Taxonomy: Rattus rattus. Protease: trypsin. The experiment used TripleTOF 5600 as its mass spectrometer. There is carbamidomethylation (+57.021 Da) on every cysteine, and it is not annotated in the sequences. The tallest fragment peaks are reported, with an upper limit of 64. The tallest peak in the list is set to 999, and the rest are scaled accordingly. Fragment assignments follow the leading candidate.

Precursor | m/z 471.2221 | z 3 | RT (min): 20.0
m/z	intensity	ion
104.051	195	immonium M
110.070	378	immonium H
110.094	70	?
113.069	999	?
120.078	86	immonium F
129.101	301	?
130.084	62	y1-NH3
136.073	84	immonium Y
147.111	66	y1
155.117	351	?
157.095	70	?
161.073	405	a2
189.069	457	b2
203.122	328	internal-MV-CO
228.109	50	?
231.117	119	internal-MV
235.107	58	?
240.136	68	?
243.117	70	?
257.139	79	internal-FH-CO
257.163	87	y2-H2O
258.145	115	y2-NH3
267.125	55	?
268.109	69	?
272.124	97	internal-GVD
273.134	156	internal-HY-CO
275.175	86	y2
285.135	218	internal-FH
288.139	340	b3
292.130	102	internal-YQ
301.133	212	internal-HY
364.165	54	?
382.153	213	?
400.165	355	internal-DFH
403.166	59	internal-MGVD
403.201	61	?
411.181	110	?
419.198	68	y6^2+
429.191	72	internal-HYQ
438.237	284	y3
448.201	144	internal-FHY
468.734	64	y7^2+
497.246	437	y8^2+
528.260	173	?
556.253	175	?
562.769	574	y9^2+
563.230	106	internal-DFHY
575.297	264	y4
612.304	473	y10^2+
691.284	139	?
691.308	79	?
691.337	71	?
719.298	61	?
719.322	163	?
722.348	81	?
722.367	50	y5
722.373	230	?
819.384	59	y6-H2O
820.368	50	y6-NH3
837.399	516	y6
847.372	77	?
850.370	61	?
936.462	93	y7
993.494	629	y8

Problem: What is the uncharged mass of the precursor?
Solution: 1410.644 Da, found by subtracting 1.00728 from the m/z and multiplying the difference by 3.

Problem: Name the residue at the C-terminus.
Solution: K = lysine.

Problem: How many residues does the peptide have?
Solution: 12 residues in total.

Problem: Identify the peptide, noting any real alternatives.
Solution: GMVMGVDFHYQK
Chance of being right: 0.99

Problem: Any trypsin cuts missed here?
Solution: Zero.